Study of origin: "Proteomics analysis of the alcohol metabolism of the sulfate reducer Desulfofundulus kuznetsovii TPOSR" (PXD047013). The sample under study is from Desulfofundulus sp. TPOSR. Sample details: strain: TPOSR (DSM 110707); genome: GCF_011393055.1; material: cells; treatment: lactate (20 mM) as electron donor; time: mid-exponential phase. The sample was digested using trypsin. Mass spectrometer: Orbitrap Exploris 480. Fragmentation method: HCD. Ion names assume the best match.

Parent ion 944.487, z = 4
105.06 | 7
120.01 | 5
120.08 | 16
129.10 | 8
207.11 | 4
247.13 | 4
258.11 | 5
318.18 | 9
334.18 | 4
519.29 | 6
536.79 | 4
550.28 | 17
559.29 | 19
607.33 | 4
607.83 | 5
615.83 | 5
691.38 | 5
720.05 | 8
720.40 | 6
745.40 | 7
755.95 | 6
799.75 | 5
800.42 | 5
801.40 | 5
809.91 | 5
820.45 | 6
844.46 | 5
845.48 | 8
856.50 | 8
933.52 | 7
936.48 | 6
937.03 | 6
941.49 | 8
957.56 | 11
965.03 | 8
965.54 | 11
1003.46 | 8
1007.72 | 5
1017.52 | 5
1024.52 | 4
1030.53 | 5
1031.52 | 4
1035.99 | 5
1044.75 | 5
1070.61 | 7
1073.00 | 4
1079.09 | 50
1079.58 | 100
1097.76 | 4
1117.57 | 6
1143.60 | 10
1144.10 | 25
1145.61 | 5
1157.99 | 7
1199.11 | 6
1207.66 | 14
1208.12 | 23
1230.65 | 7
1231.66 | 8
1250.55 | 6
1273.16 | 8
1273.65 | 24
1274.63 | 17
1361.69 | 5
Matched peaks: 755.95 y13++, 965.03 y17++, 1030.53 y18++ +M, 1079.09 y19++ +P, 1143.60 y20++ +E, 1273.16 y22++ +MQ, 519.29 b5+, 691.38 b7+ +TA, 1117.57 b12+, 559.29 b12++, 1230.65 b13+ +L, 615.83 b13++, 1361.69 b14+ +M, 809.91 b16++ +QE, 1199.11 y21-NH3++, 550.28 b12-H2O++, 120.08 imm. F, 965.54 y17++ iso1, 1144.10 y20++ iso1
Possible peptides:
* KAFTATAGPGNTLMQEPMSMAEAMRLPTVVVIQQR (90%)
Mods: none
Chemical formula: C162H272N46O49S4
Matched intensity: 34%
Backbone bonds with an ion: 10 of 34
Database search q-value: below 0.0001
Observed mass: 3773.919 Da
Order not shown by the fragments: K1-A5, T6-A7, G8-T12, S19-E22, A23-R35